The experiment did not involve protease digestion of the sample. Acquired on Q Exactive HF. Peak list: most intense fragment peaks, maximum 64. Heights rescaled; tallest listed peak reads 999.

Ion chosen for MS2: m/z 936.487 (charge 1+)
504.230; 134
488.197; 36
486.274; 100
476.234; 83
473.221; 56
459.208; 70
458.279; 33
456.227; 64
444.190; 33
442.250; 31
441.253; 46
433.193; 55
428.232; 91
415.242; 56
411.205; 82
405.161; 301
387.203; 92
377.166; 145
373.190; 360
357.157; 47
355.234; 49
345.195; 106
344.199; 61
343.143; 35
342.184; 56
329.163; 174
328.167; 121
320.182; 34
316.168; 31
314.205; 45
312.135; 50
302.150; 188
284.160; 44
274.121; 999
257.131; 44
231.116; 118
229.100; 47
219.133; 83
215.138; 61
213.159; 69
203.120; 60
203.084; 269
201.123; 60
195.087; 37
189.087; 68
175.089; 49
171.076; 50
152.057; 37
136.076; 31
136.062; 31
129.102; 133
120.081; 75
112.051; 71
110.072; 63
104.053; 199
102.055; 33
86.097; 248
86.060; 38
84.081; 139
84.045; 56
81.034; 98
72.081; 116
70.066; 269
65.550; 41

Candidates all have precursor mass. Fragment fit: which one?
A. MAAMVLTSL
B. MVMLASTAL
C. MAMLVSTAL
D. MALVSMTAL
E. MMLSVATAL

Option A, MAAMVLTSL.

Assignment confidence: very strong
Assigned peaks:
ion	m/z
y2 +SL	219.133
y3 +T	320.182
b2 +MA	203.084
b3 +A	274.121
b4 +M	405.161
b5 +V	504.230
y2-H2O	201.123
a2	175.089
a4	377.166
a5	476.234
internal AMV	302.150
internal VLT	314.205
internal MVL	344.199
internal AAMV	373.190
Imm-V	72.081
Imm-L/I	86.097
Imm-M	104.053